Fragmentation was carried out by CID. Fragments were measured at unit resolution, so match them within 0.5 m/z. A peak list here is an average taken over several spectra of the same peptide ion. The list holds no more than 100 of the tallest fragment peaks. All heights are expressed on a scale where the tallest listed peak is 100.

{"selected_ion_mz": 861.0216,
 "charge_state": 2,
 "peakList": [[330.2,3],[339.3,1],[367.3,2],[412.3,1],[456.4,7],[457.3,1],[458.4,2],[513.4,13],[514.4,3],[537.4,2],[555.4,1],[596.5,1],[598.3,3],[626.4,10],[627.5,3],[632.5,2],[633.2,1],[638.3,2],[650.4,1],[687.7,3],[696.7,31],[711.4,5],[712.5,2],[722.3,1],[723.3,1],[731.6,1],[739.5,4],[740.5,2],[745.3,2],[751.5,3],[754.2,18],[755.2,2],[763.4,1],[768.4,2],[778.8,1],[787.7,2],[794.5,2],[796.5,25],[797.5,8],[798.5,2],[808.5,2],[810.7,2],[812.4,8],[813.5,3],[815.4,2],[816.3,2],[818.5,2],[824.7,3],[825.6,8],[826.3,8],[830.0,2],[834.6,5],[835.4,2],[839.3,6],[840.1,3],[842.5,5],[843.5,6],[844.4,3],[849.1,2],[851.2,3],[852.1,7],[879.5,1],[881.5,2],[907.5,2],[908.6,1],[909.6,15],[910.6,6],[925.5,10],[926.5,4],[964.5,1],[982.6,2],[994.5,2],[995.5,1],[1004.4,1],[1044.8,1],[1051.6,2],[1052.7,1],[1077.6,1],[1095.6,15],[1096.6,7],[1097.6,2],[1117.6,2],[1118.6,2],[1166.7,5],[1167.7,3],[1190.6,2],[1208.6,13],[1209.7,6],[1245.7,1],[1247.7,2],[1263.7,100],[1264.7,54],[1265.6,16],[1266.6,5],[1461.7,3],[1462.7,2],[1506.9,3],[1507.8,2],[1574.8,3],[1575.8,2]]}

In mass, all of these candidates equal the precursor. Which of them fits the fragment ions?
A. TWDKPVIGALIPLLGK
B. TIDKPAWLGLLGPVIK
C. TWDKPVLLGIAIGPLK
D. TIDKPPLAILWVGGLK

TIDKPAWLGLLGPVIK, listed as B. The b and y ion matches total 10 for A, 27 for B, 12 for C and 14 for D.

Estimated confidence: 99%
Labelled peaks: 330.2 = b3 | 456.4 = y4 | 457.3 = y4 M+1 | 513.4 = y5 | 514.4 = y5 M+1 | 598.3 = a6 | 626.4 = y6 or b6 | 632.5 = y12++ | 696.7 = y13++ | 739.5 = y7 | 740.5 = y7 M+1 | 754.2 = y14++ | 796.5 = y8 | 797.5 = y8 M+1 | 812.4 = b7 | 813.5 = b7 M+1 | 852.1 = precursor-H2O++ | 909.6 = y9 | 910.6 = y9 M+1 | 925.5 = b8 | 926.5 = b8 M+1 | 982.6 = b9 | 1095.6 = b10 or y10 | 1166.7 = y11 | 1167.7 = y11 M+1 | 1208.6 = b11 | 1209.7 = b11 M+1 | 1263.7 = y12 | 1264.7 = y12 M+1 | 1461.7 = b14 | 1462.7 = b14 M+1 | 1506.9 = y14 | 1507.8 = y14 M+1 | 1574.8 = b15 | 1575.8 = b15 M+1